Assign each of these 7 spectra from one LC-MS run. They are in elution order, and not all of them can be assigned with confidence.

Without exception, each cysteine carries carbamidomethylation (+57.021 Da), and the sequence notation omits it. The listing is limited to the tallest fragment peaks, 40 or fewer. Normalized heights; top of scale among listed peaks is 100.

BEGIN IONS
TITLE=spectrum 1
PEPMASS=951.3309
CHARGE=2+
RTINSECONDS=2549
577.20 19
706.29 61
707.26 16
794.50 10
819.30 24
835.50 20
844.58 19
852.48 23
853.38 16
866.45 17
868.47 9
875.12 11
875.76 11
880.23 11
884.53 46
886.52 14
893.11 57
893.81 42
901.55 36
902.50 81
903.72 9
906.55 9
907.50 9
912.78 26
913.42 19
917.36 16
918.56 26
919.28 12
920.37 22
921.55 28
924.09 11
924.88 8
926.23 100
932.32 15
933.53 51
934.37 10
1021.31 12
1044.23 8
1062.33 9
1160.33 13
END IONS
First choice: ESS(ph)DS(ph)TNTTIEDEDAK, very low, 25% / ES(ph)SDS(ph)TNTTIEDEDAK, very low, 20% / ESS(ph)DST(ph)NTTIEDEDAK, very low, 15% / ESSDS(ph)T(ph)NTTIEDEDAK, very low, 10%
The site of the modification is ambiguous.
Annotated peaks for the leading candidate:
577.20 → y(5)
706.29 → y(6)
707.26 → y(6) iso1
819.30 → y(7)
902.50 → prec-H3PO4++
920.37 → y(8)
1021.31 → y(9)

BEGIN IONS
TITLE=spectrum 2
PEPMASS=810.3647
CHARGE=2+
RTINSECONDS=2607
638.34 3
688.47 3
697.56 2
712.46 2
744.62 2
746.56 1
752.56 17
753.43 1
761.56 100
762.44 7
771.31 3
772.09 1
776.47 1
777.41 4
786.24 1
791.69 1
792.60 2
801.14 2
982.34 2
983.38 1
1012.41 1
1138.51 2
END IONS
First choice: GMIIEHEGDRPAS(ph)K, high, 90%
Precursor error: -1.6 ppm | Share of listed intensity explained: 70%
Annotated peaks:
638.34 → y(5)
688.47 → b(13)-H3PO4++
712.46 → y(7)-H3PO4
761.56 → prec-H3PO4++
982.34 → b(9)
983.38 → b(9) iso1

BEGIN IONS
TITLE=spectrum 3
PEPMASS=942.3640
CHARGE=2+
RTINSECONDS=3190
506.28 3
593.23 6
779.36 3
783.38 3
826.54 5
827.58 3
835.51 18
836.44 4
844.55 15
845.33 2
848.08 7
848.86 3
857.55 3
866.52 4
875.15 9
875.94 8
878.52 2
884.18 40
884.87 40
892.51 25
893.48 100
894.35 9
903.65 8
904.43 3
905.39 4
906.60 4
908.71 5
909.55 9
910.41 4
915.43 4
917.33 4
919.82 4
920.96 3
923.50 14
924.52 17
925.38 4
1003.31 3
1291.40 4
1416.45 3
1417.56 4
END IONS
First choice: THS(ph)TSS(ph)SIGSGESPFSR, very low, 10% / T(ph)HSTSS(ph)SIGSGESPFSR, very low, 5% / THS(ph)TS(ph)SSIGSGESPFSR, very low, 5% / THS(ph)TSSS(ph)IGSGESPFSR, very low, 5%
The site of the modification is ambiguous.
Annotated peaks for the leading candidate:
506.28 → y(4)
593.23 → y(5)
779.36 → y(7)
848.08 → b(7)
866.52 → y(8)
893.48 → prec-H3PO4++
905.39 → y(9)-H2O
923.50 → y(9)
1291.40 → b(12)

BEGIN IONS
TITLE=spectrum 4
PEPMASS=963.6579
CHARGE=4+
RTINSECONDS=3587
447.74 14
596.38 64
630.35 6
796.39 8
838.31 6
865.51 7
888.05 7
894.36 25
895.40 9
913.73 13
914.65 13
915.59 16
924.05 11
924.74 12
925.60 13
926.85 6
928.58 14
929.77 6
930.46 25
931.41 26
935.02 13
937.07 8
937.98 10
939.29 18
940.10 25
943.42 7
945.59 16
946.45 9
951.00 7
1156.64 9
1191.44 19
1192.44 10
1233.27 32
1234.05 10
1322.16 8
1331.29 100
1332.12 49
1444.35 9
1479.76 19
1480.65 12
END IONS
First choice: TDPAPMAPPPRGEEEEEEEEDEPVPEAPS(ph)PTQER, high, 85%
Precursor error: -0.4 ppm | Share of listed intensity explained: 53% | Species: Mus musculus
Annotated peaks:
447.74 → y(7)++
596.38 → y(10)++
630.35 → y(5)
796.39 → y(7)-H3PO4
894.36 → y(7)
895.40 → y(7) iso1
939.29 → prec-H3PO4++++
945.59 → y(16)++
1156.64 → y(30)+++
1191.44 → y(10)
1192.44 → y(10) iso1
1233.27 → b(22)++
1322.16 → b(24)-H2O++
1331.29 → b(24)++
1444.35 → b(26)++
1479.76 → b(27)++

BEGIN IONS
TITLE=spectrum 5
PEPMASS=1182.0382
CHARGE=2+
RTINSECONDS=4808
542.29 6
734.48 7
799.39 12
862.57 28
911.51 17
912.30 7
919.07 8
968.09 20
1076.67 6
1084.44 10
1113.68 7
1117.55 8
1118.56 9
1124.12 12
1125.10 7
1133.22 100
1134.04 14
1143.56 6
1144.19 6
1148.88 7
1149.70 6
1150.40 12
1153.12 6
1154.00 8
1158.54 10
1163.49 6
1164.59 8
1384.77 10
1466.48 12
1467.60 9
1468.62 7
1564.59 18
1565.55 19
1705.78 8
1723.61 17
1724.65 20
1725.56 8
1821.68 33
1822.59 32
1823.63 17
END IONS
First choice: LSVEIPCPPPVS(ph)EADLSTDEK, low, 40% / LSVEIPCPPPVSEADLS(ph)TDEK, very low, 35% / LSVEIPCPPPVSEADLST(ph)DEK, very low, 15%
The site of the modification is ambiguous.
Species: Mus musculus
Annotated peaks for the leading candidate:
542.29 → b(5)
799.39 → b(7)
862.57 → y(16)-H3PO4++ or y(15)++
911.51 → y(16)++
919.07 → y(17)-H3PO4++
968.09 → y(17)++
1076.67 → y(20)-H3PO4++
1133.22 → prec-H3PO4++
1564.59 → y(14)
1565.55 → y(14) iso1
1723.61 → y(16)-H3PO4
1724.65 → y(15)
1725.56 → y(15) iso1
1821.68 → y(16)
1822.59 → y(16) iso1

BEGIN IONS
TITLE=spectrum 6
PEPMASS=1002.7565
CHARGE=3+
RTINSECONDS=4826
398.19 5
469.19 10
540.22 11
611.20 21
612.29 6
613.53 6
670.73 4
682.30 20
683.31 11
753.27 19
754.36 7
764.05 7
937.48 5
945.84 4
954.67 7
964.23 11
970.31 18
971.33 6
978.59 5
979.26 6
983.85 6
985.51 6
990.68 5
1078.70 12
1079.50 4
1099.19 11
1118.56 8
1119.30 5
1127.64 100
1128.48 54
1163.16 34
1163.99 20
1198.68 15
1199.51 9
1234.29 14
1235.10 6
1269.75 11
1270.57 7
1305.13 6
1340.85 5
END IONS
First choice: (ac)-AAAAAAAAAAGDS(ph)DSWDADTFSM(ox)EDPVRK, moderate, 65% / (ac)-AAAAAAAAAAGDSDS(ph)WDADTFSM(ox)EDPVRK, very low, 20%
The site of the modification is ambiguous.
Annotated peaks for the leading candidate:
398.19 → b(5)
469.19 → b(6)
540.22 → b(7)
611.20 → b(8)
612.29 → b(8) iso1
670.73 → y(11)++
682.30 → b(9)
683.31 → b(9) iso1
753.27 → b(10)
754.36 → b(10) iso1
970.31 → prec-H3PO4+++
1078.70 → y(19)-H3PO4++
1099.19 → y(18)++
1118.56 → y(19)-H2O++
1127.64 → y(19)++
1163.16 → y(20)++
1198.68 → y(21)++
1234.29 → y(22)++
1269.75 → y(23)++
1305.13 → y(24)++

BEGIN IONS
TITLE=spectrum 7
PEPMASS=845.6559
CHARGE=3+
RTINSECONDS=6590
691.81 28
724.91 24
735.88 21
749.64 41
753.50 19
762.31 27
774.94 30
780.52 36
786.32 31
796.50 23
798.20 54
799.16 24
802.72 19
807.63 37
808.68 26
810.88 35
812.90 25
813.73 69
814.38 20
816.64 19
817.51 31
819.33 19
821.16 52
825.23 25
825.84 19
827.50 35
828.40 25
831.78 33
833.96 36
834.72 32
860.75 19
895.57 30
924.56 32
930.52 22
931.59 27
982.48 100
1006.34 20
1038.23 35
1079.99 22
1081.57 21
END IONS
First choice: DNLTLWTSDS(ph)AGEECDAAEGAEN, very low, 35% / DNLTLWTS(ph)DSAGEECDAAEGAEN, very low, 15% / DNLT(ph)LWTSDSAGEECDAAEGAEN, very low, 10%
The site of the modification is ambiguous.
Annotated peaks for the leading candidate:
735.88 → b(13)++
924.56 → b(17)-H3PO4++
931.59 → b(8)

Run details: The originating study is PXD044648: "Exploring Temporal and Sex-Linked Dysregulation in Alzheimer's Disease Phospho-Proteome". Sample source (organism): Mus musculus. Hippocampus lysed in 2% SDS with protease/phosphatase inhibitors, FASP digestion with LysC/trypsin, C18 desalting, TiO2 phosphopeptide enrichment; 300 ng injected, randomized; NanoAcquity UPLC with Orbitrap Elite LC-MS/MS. Conditions of this sample: material: hippocampus; time: 9 months of age; extract: TiO2-enriched phosphopeptides. Proteins were proteolysed with trypsin. Instrument = LTQ Orbitrap Elite; fragmentation = CID. Fragments were measured at unit resolution, so match them within 0.5 m/z.